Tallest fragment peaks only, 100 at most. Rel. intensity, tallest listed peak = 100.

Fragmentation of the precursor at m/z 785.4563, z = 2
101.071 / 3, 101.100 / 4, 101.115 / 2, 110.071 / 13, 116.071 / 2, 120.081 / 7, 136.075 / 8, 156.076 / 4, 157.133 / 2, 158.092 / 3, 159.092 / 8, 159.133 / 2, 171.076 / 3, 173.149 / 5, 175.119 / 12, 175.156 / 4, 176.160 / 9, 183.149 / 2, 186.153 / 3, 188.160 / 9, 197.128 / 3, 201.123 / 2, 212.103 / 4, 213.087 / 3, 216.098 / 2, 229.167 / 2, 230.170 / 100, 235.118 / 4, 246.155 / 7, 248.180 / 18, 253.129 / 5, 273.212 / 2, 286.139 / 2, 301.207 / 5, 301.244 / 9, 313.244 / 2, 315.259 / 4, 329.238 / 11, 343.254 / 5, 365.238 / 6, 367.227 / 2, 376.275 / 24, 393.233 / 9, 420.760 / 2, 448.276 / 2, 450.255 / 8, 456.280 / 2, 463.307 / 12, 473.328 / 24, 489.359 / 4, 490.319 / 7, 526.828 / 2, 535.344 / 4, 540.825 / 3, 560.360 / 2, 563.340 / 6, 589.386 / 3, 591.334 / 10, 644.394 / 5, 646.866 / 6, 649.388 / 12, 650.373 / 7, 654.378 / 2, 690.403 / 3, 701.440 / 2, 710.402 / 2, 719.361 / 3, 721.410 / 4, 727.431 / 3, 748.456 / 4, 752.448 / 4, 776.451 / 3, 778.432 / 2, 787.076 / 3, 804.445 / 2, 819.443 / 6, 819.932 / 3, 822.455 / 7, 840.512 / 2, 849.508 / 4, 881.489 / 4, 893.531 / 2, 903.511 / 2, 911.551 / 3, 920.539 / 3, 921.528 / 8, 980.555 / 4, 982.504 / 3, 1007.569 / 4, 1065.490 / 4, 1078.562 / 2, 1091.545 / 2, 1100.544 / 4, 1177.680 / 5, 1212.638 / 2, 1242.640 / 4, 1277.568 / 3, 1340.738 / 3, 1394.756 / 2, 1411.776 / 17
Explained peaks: 136.075 = imm(Y); 159.092 = imm(W); 230.170 = intact tag; 365.238 = a1; 376.275 = y1; 393.233 = b1; 450.255 = b2; 463.307 = y2; 535.344 = a3; 563.340 = b3; 649.388 = y3; 650.373 = b4; 721.410 = b5; 748.456 = y4; 776.451 = precursor-H2O++; 804.445 = b6-H2O; 822.455 = b6; 849.508 = y5; 893.531 = a7; 903.511 = b7-H2O; 920.539 = y6; 921.528 = b7; 1007.569 = y7; 1177.680 = y9
Peptide call: [TMT6plex]-YGLSATVWSK[TMT6plex], probability 0.99
Elemental formula: C68[13C]8H118N14[15N]2O19
Matched intensity: 43%
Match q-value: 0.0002
From protein: 2-aminomuconic semialdehyde dehydrogenase (ALDH8A1, I3IVE4)
Location: 420-429
Neutral mass: 1568.898 Da
Residues whose order the peaks leave open: none
Likely interfering peptide: [TMT6plex]-VFDVEYVNK[TMT6plex], 2+, precursor 785.95. Ions: 490.319 = y2; 589.386 = y3; 591.334 = b3; 690.403 = b4; 752.448 = y4; 819.443 = b5; 881.489 = y5; 982.504 = b6

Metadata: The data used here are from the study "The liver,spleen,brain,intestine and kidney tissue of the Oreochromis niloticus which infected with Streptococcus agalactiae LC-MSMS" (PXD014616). The material is from Oreochromis niloticus niloticus. The enzyme used for digestion was trypsin. Acquisition: HCD on Q Exactive.